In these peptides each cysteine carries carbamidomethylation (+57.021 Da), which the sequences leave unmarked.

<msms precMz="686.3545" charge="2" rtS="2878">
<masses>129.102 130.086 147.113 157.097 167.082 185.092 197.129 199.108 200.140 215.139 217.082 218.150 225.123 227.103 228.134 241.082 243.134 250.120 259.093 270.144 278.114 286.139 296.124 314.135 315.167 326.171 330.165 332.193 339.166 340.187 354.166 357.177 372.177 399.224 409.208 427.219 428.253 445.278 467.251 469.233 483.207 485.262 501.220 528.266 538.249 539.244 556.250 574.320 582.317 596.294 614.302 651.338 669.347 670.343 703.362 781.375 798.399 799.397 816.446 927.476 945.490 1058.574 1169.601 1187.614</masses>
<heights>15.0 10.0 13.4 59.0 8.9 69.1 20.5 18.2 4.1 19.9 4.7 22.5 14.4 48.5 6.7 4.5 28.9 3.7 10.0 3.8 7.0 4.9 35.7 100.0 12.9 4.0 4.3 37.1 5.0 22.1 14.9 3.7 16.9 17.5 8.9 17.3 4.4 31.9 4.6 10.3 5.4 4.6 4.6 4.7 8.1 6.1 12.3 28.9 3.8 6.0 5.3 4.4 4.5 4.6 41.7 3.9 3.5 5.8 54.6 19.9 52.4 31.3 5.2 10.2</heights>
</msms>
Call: SPELELEELNAK
P(correct): 0.99
Modified residues: none | Formula: C59H98N14O23 | From protein: [Pyruvate dehydrogenase (acetyl-transferring)] kinase isozyme 1, mitochondrial (PDK1, Q15118) | Position in protein: 247-258 | Stretches of unproven order: S1-P2
Marked peaks: 314.135 b3, 185.092 b2, 157.097 a2, 816.446 y7, 945.490 y8, 227.103 int. PE, 703.362 y6, 332.193 y3, 296.124 b3-H2O, 445.278 y4, 1058.574 y9, 243.134 int. EL, 574.320 y5, 218.150 y2, 340.187 int. PEL, 215.139 int. EL-CO, 927.476 y8-H2O, 199.108 int. PE-CO, 399.224 a4, 427.219 b4, 372.177 int. ELE, 129.102 y1-H2O, 354.166 int. ELE-H2O, 225.123 int. EL-H2O, 147.113 y1, 315.167 y3-NH3, 469.233 int. PELE, 1187.614 y10, 259.093 int. EE, 130.086 y1-NH3, 167.082 b2-H2O, 409.208 b4-H2O, 538.249 b5-H2O, 228.134 int. LN, 1169.601 y10-H2O, 339.166 int. ELN-H2O, 286.139 a3, 485.262 int. ELEL, 501.220 int. ELEE, 669.347 b6, 241.082 int. EE-H2O, 428.253 y4-NH3, 651.338 b6-H2O, 200.140 y2-H2O, 582.317 int. PELEL, 357.177 int. ELN

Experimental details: The sample was sourced from Homo sapiens. Fragmentation was done with HCD.